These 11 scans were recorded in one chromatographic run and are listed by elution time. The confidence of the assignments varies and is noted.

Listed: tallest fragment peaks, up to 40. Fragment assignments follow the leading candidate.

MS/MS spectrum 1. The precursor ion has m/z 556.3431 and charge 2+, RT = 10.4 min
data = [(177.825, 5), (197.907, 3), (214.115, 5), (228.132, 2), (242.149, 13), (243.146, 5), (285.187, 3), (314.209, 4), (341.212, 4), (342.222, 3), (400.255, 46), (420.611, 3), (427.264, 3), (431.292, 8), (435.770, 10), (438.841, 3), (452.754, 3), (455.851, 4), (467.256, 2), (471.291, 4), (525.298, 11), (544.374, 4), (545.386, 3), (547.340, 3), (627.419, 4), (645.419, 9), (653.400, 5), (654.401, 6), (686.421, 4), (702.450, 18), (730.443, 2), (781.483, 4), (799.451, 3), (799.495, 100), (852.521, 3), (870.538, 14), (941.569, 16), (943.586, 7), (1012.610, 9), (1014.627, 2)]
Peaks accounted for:
int AAA: 214.115
b3: 242.149
y2-H2O: 285.187
y5-H2O^2: 314.209
y7^2: 400.255
y8-NH3^2: 427.264
y3: 431.292
y8^2: 435.770
b6: 467.256
y9^2: 471.291
y4: 544.374
prec-H2O^2: 547.340
y5-H2O: 627.419
y5: 645.419
y6: 702.450
y7-H2O: 781.483
y7: 799.495
y8-H2O: 852.521
y8: 870.538
y9: 941.569
y10: 1012.610
Putative IDs:
1. VAAAPGTLKK(+27.99)K - low, 60%
2. VAAAPGTLK(+27.99)KK - very low, 25%
The doubt is over which residue is modified.

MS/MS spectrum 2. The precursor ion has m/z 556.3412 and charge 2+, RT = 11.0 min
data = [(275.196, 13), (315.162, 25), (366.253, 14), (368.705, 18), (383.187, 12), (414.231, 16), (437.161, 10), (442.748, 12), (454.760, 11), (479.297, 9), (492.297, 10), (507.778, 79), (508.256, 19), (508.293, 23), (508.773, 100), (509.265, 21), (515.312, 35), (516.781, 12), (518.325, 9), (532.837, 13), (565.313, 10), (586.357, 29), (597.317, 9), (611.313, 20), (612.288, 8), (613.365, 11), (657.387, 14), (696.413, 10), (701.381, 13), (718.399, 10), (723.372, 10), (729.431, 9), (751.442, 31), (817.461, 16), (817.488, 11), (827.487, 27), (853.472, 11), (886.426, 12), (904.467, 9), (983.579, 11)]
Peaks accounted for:
b3-H2O: 366.253
y10^2: 492.297
y5: 515.312
y6: 586.357
y7: 657.387
b8: 751.442
y9: 827.487
y10: 983.579
Putative IDs:
1. KK(+27.99)VAAAPGTLK - medium, 75%
2. K(+27.99)KVAAAPGTLK - very low, 10%
The doubt is over which residue is modified.

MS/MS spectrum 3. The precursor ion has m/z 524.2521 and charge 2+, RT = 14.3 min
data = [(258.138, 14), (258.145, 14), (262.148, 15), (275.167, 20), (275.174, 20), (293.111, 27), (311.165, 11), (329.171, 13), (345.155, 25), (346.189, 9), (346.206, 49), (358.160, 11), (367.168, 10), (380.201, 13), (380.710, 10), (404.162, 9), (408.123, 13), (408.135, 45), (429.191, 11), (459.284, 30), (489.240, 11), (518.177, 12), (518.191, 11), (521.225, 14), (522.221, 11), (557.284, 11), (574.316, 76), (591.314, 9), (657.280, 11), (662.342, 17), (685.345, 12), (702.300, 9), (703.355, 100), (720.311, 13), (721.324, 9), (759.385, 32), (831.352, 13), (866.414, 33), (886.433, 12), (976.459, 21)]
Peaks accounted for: no assignments
Putative IDs: none found

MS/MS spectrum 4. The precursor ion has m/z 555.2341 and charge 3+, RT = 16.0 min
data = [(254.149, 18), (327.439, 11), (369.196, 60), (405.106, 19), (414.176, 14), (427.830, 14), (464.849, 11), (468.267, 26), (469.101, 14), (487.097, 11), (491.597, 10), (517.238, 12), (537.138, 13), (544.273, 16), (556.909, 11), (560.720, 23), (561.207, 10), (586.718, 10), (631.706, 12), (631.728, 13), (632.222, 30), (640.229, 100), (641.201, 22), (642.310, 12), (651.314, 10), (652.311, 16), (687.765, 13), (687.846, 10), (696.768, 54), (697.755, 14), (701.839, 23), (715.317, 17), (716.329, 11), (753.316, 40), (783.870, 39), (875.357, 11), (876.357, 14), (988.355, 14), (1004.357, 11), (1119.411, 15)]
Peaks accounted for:
b3-H2O: 254.149
y2: 369.196
int C(+57.02)DE: 405.106
y10^3: 464.849
y3: 468.267
int EC(+57.02)C(+57.02)S: 537.138
y9-NH3^2: 631.728
y9^2: 640.229
y10-H2O^2: 687.765
y10^2: 696.768
y5: 715.317
y11^2: 753.316
y6: 875.357
y8: 1119.411
Putative IDs:
1. GTLIC(+57.02)DEC(+57.02)C(+57.02)SVH(+57.02)R - medium, 75%

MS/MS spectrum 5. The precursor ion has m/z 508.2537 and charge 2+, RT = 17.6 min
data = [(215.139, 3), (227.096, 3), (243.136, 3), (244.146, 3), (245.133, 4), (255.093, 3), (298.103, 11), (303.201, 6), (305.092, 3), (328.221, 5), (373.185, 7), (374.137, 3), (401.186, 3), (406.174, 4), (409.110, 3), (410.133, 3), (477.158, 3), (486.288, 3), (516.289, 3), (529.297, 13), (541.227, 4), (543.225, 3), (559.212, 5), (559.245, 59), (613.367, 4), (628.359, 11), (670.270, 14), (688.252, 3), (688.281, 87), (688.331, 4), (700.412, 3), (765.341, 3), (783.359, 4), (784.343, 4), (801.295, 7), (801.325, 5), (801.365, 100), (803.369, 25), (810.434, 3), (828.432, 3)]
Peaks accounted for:
b2: 215.139
int GEE(-18.01): 298.103
b3: 328.221
y3: 373.185
y7^2: 401.186
y5-H2O: 541.227
y5: 559.245
y6-H2O: 670.270
y6: 688.281
y7-H2O: 783.359
y7-NH3: 784.343
y7: 801.365
Putative IDs:
1. TLLEGEE(-18.01)SR - low, 40%
2. TLLEGEES(-18.01)R - low, 40%
3. TLLEGE(-18.01)ESR - very low, 10%
The doubt is over which residue is modified.

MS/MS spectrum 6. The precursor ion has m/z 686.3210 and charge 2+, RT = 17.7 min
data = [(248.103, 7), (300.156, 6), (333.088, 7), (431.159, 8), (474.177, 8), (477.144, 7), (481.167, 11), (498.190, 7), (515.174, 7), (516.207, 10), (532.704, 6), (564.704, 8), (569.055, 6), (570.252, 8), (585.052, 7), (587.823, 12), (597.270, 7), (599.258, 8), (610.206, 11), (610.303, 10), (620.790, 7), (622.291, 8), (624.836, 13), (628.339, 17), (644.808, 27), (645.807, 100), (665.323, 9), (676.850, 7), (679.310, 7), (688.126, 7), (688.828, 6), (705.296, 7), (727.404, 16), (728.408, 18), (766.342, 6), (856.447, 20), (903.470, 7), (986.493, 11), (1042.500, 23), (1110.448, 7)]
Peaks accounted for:
b6-H2O: 498.190
b6: 516.207
y11-NH3^2: 620.790
y5: 628.339
y6: 727.404
y7: 856.447
y9: 1042.500
Putative IDs:
1. GGSQGEEVGE(+57.02)LPR - very low, 35%

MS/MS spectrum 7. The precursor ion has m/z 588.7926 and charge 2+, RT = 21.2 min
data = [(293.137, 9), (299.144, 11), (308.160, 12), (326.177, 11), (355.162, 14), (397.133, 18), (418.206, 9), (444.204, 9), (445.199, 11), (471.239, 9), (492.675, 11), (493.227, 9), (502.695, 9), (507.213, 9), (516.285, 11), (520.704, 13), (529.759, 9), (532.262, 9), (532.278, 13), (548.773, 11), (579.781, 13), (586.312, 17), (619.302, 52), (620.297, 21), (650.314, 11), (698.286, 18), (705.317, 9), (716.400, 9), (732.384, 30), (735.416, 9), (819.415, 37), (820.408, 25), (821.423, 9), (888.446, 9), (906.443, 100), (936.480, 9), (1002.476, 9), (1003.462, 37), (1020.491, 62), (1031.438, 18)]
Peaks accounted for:
b4: 445.199
y4: 532.278
prec-H2O^2: 579.781
y5: 619.302
y6: 732.384
y7: 819.415
y8-H2O: 888.446
y8: 906.443
b9: 1002.476
y9-NH3: 1003.462
y9: 1020.491
Putative IDs:
1. (+57.02)-VNSSLSDELR - fairly high, 85%
Mass error: -6.4 ppm | Bond coverage: 7 of 9 | Residues the ladder does not order: D7-L9

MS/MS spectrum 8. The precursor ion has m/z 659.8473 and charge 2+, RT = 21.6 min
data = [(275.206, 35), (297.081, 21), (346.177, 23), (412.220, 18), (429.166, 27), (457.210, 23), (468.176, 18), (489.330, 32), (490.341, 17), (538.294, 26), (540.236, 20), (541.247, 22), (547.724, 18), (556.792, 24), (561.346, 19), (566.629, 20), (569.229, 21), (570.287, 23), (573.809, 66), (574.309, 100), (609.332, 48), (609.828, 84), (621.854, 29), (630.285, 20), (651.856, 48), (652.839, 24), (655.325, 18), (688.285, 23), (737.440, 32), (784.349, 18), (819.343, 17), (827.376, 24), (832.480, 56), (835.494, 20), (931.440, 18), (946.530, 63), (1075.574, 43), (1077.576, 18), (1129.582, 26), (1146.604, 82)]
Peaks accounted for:
y2: 275.206
y4: 489.330
y9^2: 538.294
y10^2: 573.809
y11^2: 609.332
y7: 832.480
y8: 946.530
y9: 1075.574
y10-NH3: 1129.582
y10: 1146.604
Putative IDs:
1. TAAEND(-18.01)FVTLKK - medium, 80%
2. TAAENDFVT(-18.01)LKK - very low, 5%
The doubt is over which residue is modified.

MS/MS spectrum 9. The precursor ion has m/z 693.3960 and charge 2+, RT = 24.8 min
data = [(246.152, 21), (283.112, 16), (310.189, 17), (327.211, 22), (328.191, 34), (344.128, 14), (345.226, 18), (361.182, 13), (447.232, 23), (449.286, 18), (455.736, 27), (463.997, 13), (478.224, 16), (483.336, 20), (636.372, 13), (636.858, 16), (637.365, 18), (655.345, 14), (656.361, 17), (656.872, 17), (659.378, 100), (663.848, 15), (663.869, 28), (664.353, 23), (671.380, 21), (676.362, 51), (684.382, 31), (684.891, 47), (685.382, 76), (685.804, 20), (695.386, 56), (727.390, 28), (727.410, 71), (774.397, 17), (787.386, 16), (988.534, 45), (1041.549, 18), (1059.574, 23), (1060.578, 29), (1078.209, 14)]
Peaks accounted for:
y2: 246.152
b2-NH3: 310.189
b2: 327.211
y3-NH3: 328.191
y3: 345.226
b8-H2O^2: 455.736
y6: 659.378
prec-H2O^2: 684.382
prec-NH3^2: 684.891
b6: 727.410
y7: 774.397
y9: 988.534
b9: 1041.549
y10: 1059.574
y10 isotope: 1060.578
Putative IDs:
1. (+57.02)-RIALTDNSLVAR - low, 40%

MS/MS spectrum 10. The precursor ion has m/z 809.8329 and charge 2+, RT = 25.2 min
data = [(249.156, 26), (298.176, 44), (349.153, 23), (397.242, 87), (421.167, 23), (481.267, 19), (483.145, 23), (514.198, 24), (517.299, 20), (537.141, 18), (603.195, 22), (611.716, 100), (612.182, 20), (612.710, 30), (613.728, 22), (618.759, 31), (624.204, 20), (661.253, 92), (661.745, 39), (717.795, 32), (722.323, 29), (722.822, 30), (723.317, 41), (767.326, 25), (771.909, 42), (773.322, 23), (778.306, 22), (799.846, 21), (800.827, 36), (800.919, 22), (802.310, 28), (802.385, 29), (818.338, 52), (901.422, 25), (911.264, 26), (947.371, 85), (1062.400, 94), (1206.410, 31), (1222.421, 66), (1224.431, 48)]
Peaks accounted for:
b3: 298.176
b4: 397.242
int EC(+57.02)C(+57.02)S: 537.141
y9-NH3^2: 603.195
y9^2: 611.716
y10^2: 661.253
y11^2: 717.795
y12^2: 767.326
prec-H2O^2: 800.827
y6: 818.338
y7: 947.371
y8: 1062.400
y9: 1222.421
Putative IDs:
1. (+27.99)-GVLVC(+57.02)DEC(+57.02)C(+57.02)SVHR - fairly high, 85%
Mass error: -11.4 ppm | Bond coverage: 7 of 12 | Residues the ladder does not order: C8-R13

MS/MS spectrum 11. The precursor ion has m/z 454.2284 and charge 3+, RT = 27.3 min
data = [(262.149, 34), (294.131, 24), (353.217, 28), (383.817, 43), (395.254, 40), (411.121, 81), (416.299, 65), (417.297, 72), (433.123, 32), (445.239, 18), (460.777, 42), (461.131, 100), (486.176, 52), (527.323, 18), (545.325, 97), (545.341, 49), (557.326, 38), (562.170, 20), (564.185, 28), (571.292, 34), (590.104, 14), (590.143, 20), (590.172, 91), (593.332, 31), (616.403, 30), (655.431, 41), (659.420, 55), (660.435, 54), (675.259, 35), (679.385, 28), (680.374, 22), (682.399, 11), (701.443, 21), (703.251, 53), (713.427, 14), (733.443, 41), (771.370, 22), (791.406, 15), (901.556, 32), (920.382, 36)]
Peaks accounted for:
y3: 416.299
b4: 461.131
y4-H2O: 527.323
y4: 545.341
b5: 590.172
a6: 675.259
b6: 703.251
Putative IDs:
1. M(+15.99)SD(-18.01)EEILEKLR - very low, 25%
2. M(+15.99)SDEE(-18.01)ILEKLR - very low, 20%
3. M(+15.99)SDE(-18.01)EILEKLR - very low, 20%
4. M(+15.99)S(-18.01)DEEILEKLR - very low, 20%
The doubt is over which residue is modified.

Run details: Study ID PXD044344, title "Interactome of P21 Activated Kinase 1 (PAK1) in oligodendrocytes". The sample comes from Rattus norvegicus. Conditions of this sample: material: primary oligodendrocyte culture cells; treatment: anti-PAK1 immunoprecipitation; time: 4 days in vitro; extract: PAK1 immunoprecipitate, in-gel trypsin digest. Proteins were cut into peptides with trypsin. MS instrument: timsTOF Pro.